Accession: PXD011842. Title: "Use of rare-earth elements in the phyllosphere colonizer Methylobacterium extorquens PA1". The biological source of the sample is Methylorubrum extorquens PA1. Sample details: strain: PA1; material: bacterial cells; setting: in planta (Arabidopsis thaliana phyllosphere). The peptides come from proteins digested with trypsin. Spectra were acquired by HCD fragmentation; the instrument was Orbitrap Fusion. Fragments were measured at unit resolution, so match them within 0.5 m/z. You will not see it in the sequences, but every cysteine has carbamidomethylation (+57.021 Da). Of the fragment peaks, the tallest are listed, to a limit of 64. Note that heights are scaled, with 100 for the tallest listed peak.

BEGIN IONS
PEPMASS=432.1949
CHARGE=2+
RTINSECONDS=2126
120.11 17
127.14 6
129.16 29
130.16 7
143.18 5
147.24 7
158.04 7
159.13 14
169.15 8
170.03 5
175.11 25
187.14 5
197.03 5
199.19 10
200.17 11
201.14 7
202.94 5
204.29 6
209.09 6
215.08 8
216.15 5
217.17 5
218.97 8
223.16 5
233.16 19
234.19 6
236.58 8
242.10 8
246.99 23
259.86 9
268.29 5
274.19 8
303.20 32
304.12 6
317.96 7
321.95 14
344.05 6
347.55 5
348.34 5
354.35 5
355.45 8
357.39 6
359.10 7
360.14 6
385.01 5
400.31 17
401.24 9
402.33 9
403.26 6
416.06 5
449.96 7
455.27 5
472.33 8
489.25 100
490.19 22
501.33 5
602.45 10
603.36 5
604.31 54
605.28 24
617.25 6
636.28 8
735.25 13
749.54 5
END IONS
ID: GAMDWGAR [0.99]
Mods: none
Formula: C36H54N12O11S
Mass error: -0.4 ppm
Bond coverage: 5 of 7
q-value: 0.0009
Labelled peaks:
175.11	y1+
303.20	y3+
489.25	y4+
604.31	y5+
735.25	y6+
129.16	b2+
158.04	y1-NH3+
242.10	b3-H2O+
159.13	Imm-W
490.19	y4+ isotope
605.28	y5+ isotope